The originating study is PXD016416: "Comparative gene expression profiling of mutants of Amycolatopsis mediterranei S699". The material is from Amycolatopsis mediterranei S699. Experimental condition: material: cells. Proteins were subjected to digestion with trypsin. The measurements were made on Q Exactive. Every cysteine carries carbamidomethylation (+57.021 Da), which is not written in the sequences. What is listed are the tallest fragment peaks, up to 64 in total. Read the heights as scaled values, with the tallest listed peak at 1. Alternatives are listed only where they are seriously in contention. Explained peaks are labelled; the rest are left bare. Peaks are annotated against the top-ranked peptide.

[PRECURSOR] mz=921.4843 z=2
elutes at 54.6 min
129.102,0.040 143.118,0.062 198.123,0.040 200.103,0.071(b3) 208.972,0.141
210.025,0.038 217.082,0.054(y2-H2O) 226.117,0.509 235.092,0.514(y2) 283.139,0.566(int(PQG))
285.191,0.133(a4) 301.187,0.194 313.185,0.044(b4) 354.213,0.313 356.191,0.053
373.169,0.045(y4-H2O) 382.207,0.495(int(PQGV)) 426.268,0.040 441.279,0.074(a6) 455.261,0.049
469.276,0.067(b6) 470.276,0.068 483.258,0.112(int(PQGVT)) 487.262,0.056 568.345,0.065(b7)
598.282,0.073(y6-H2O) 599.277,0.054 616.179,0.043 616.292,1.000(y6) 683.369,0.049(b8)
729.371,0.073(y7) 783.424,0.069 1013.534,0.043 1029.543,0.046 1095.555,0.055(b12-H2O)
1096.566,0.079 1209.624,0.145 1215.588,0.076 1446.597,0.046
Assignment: AAGIGVVDVTETLPQGVTD (confidence 90%)
Mods: none | Calculated monoisotopic mass: 1840.9418 Da | Precursor mass error: +6.6 ppm | Bonds covered: 8 of 18 | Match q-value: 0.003 | Source protein: Metal ABC transporter periplasmic protein (RAM_44635, A0A9R0UDR5) | Position in protein: 269-287 | Protein's organism: Amycolatopsis mediterranei | Neutral mass: 1840.954 Da | Peptide ends: one end was not made by the enzyme